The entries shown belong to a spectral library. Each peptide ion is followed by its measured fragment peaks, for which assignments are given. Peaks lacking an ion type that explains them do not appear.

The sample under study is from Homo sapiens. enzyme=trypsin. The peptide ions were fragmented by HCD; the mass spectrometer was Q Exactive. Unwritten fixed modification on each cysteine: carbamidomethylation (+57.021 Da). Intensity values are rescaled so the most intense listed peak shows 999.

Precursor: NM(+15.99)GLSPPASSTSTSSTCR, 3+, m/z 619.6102
[161.093,181] <ST-CO internal>
[175.119,284] <y1>
[189.088,197] <ST internal>
[262.086,620] <b2>
[319.108,307] <b3>
[353.183,269] <SPPA internal>
[404.196,236] <a4>
[432.191,251] <b4>
[436.200,283] <y3>
[501.211,199] <b5-H2O>
[519.226,423] <b5>
[523.230,486] <y4>
[610.260,762] <y5>
[616.274,190] <b6>
[669.801,277] <y13 2+>
[711.310,776] <y6>
[784.365,302] <b8>
[798.342,999] <y7>
[899.384,493] <y8>
Probability: 0.99